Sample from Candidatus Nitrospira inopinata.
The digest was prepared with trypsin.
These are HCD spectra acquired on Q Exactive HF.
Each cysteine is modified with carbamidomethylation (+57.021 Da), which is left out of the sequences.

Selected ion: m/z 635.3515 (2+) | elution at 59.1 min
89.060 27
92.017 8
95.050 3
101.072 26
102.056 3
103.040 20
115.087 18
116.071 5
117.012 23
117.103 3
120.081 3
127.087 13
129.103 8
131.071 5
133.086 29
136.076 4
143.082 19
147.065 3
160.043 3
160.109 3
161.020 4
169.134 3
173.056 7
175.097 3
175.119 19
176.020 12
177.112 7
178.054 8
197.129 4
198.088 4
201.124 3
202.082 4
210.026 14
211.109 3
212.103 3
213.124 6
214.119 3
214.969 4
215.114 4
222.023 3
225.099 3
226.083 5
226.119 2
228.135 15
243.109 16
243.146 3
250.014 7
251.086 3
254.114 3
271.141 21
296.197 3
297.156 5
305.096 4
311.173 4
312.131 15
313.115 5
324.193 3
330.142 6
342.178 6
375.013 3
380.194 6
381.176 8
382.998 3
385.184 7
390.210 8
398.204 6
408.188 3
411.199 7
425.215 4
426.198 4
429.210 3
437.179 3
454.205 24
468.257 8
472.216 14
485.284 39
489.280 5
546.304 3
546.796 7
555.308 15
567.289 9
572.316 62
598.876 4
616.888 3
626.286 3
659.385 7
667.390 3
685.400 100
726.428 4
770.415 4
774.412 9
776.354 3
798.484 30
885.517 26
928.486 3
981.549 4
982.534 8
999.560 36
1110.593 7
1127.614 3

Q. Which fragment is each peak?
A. Q immonium = 101.072; a1 = 115.087; b1 = 143.082; y1 = 175.119; int. SI = 201.124; int. NS = 202.082; int. PN = 212.103; int. NV = 214.119; int. QN-CO = 215.114; int. QN = 243.109; a2 = 243.146; b2-NH3 = 254.114; b2 = 271.141; int. PNV = 311.173; int. QNS-H2O = 312.131; int. QNS = 330.142; b3 = 385.184; int. SPNV = 398.204; b4-H2O = 454.205; y4-NH3 = 468.257; b4 = 472.216; y4 = 485.284; y10-H2O(2+) = 555.308; b5-H2O = 567.289; y5 = 572.316; y6-H2O = 667.390; y6 = 685.400; y7 = 798.484; y8 = 885.517; y9-H2O = 981.549; y9-NH3 = 982.534; y9 = 999.560; y10-NH3 = 1110.593; y10 = 1127.614

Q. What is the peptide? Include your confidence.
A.
#1 [+43.0058]-VQNSILSPNVR - 90%